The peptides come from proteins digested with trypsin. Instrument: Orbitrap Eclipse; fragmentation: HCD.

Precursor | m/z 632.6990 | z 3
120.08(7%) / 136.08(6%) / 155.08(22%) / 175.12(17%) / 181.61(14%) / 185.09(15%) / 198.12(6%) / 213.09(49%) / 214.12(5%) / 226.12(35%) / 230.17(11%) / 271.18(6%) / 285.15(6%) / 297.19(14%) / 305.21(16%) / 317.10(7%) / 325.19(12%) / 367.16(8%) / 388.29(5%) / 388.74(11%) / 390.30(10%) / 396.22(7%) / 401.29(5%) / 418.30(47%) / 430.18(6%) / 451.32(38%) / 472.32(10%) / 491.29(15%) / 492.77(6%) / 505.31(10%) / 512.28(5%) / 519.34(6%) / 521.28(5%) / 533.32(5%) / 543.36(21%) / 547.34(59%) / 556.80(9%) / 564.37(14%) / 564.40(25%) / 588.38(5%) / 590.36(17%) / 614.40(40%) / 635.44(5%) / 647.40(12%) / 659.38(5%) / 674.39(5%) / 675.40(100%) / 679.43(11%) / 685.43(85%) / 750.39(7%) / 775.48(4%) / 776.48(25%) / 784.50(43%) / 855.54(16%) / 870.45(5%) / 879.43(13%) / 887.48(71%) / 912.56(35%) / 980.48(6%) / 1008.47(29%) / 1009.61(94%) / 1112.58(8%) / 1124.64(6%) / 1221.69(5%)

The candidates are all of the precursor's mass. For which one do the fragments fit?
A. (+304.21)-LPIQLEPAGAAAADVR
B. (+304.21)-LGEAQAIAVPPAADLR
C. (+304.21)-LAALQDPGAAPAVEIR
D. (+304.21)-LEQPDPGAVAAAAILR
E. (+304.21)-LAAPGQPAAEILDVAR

(D)

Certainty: 0.99
What each peak is:
* 675.40 = b3
* 1009.61 = y11
* 685.43 = y7
* 887.48 = b5
* 547.34 = b2
* 213.09 = internal PD
* 418.30 = b1
* 784.50 = y8
* 614.40 = y6
* 226.12 = internal QP
* 912.56 = y10
* 155.08 = internal PG
* 543.36 = y5
* 175.12 = y1
* 305.21 = intact tag
* 855.54 = y9
* 185.09 = internal PD-28
* 647.40 = a3
* 325.19 = internal PGAV
* 472.32 = y4
* 505.31 = y11^2+
* 390.30 = a1
* 1112.58 = b8
* 367.16 = internal PDPG
* 396.22 = internal PGAVA
* 519.34 = a2
* 271.18 = y2-17
* 285.15 = internal AAAA
* 1124.64 = y12
* 198.12 = internal QP-28
* 870.45 = b5-17
* 401.29 = y3
* 214.12 = internal AAA
* 1221.69 = y13